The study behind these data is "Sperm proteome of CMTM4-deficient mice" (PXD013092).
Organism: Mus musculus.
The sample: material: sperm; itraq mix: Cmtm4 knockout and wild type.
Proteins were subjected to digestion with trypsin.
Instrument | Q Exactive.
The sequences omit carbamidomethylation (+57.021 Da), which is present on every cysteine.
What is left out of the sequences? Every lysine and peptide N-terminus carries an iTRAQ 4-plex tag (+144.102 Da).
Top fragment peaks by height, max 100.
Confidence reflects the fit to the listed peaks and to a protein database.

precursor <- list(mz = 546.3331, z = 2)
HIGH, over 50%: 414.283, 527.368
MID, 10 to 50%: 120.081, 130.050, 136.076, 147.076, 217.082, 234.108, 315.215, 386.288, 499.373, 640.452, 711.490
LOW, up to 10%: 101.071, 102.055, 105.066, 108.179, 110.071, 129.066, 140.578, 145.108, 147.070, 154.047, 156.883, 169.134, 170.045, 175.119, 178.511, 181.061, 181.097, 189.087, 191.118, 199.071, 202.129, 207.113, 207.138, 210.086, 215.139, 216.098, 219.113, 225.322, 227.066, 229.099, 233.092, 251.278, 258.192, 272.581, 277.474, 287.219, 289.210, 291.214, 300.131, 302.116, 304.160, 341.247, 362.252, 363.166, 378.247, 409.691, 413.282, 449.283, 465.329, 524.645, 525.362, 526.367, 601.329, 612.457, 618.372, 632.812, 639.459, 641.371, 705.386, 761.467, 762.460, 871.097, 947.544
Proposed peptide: GLVLIAFSQ, near certain, 99%
Modified residues: only the fixed ones; Molecular formula: C49[13C]3H86N11[15N]O13; Precursor error: +0.7 ppm; Bond coverage: 8 of 8; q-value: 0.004; Specificity: one end was not made by the enzyme; Order taken from the database: none
Explained peaks: 527.368 [b4]; 414.283 [b3]; 234.108 [y2]; 640.452 [b5]; 120.081 [Imm-F]; 147.076 [y1]; 711.490 [b6]; 130.050 [y1-NH3]; 315.215 [b2]; 217.082 [y2-NH3]; 386.288 [a3]; 499.373 [a4]; 216.098 [y2-H2O]; 287.219 [a2]; 145.108 [tag ion]; 202.129 [b1]; 612.457 [a5]; 191.118 [internal-AF-CO]; 219.113 [internal-AF]; 101.071 [Imm-Q]; 363.166 [y3-H2O]; 129.066 [y1-H2O]